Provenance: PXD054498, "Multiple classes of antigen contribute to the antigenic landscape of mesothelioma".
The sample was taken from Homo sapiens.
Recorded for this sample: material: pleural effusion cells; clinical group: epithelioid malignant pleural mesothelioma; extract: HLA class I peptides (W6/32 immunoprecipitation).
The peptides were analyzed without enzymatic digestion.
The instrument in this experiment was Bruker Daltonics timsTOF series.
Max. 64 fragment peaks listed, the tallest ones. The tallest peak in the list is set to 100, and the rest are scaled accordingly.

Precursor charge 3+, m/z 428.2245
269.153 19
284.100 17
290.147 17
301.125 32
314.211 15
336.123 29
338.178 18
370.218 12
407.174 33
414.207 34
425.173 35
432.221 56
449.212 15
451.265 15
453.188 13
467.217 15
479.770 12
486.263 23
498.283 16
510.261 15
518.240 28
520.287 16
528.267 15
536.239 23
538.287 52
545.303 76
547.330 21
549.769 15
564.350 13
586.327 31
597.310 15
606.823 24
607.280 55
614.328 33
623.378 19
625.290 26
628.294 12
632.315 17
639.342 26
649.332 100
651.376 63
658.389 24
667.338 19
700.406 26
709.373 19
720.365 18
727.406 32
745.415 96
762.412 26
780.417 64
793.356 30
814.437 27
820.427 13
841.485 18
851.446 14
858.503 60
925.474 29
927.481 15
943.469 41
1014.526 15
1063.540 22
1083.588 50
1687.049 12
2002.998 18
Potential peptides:
* AESHLSLLYHL | very high, 99%
Modifications: none
Chemical formula: C59H91N15O17
Precursor mass error: -15.6 ppm
Source protein: IgG receptor FcRn large subunit p51 (FCGRT, P55899)
Protein positions: 24-34
Measured neutral mass: 1281.652 Da
Order taken from the database: A1-S3, H10-L11
Annotated peaks: 269.153 (y2), 338.178 (internal SHL), 414.207 (y3-H2O), 425.173 (b4), 432.221 (y3), 451.265 (internal HLSL), 467.217 (internal ESHL), 498.283 (y8^2), 545.303 (y4), 597.310 (y10-H2O^2), 607.280 (b6-H2O), 625.290 (b6), 658.389 (y5), 720.365 (b7-H2O), 727.406 (y6-H2O), 745.415 (y6), 851.446 (b8), 858.503 (y7), 1014.526 (b9)